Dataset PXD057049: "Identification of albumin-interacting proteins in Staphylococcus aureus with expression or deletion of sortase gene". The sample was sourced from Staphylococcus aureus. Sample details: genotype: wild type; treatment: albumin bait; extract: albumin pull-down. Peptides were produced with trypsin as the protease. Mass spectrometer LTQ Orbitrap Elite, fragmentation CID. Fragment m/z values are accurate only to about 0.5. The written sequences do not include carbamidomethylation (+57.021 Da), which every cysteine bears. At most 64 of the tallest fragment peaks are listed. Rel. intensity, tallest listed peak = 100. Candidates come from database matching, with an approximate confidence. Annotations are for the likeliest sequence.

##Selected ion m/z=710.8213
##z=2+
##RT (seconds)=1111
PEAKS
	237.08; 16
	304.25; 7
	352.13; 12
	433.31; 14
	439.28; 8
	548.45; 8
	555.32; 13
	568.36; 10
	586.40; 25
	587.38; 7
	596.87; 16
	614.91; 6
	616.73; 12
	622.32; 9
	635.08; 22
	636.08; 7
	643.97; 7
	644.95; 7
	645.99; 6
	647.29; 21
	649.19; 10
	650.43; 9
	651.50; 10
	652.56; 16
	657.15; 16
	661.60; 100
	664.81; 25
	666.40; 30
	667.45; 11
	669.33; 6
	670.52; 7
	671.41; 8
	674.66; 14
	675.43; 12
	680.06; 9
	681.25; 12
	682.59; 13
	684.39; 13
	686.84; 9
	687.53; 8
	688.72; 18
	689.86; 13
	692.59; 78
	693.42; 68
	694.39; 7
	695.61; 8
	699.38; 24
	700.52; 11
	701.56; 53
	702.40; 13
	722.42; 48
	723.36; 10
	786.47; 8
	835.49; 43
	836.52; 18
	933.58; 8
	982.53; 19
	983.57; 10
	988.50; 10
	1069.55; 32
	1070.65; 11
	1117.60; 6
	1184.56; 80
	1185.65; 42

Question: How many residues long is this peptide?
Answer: 12 amino acid residues.

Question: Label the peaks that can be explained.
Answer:
| m/z | ion |
|---|---|
| 661.60 | y11++ |
| 1184.56 | y10+ |
| 701.56 | precursor-H2O++ |
| 722.42 | y6+ |
| 835.49 | y7+ |
| 1185.65 | y10+ 13C |
| 1069.55 | y9+ |
| 586.40 | b5+ |
| 699.38 | b6+ |
| 982.53 | y8+ |
| 836.52 | y7+ 13C |
| 237.08 | b2+ |
| 433.31 | y3+ |
| 352.13 | b3+ |
| 1070.65 | y9+ 13C |
| 700.52 | b6+ 13C |
| 723.36 | y6+ 13C |
| 983.57 | y8+ 13C |
| 988.50 | b9+ |
| 568.36 | b5-H2O+ |
| 671.41 | a6+ |
| 439.28 | b4+ |
| 548.45 | y4+ |
| 786.47 | b7+ |
| 304.25 | y2+ |
| 587.38 | b5+ 13C |
| 1117.60 | b10+ |

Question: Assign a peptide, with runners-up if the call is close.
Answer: VHDSFISSDEER
Confidence: confident, 99%